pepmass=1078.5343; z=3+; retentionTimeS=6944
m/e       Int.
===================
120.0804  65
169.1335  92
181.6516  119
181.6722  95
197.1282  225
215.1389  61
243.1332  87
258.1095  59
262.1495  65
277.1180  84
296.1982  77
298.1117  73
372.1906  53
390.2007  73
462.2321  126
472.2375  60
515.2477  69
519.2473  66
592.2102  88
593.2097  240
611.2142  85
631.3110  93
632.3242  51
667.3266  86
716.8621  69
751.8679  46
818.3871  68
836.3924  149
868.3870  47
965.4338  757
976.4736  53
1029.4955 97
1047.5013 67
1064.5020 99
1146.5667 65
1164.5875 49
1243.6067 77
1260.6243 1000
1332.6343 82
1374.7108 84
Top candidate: ELFELDQTAVDAVATAGELPVVPSGFDAESR (very strong)
PTMs: none
Elemental formula: C142H221N35O51
Monoisotopic mass: 3232.5776 Da
Mass error: +1.1 ppm
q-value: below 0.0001
From protein: Glutamyl-tRNA reductase (hemA, P9WMP7)
Observed mass: 3232.581 Da
Peak assignments: 1260.62 -> y12, 965.43 -> y9, 197.13 -> internal PV, 462.23 -> y4, 1064.50 -> y10, 1029.50 -> b9-H2O, 169.13 -> internal PV-CO, 243.13 -> b2, 277.12 -> internal FE, 1332.63 -> b12, 296.20 -> internal PVV, 1243.61 -> b11-H2O, 390.20 -> b3, 1047.50 -> b9, 519.25 -> b4, 262.15 -> y2, 120.08 -> immonium F, 1146.57 -> b10, 215.14 -> a2, 258.11 -> internal AGE, 976.47 -> b8, 372.19 -> b3-H2O, 632.32 -> b5, 868.39 -> y8, 751.87 -> y14++

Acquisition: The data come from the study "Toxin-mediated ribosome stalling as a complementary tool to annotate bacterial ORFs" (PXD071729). Sample species: Mycobacterium tuberculosis H37Rv. The digesting enzyme was trypsin. Measurements were performed with Orbitrap Eclipse as the instrument.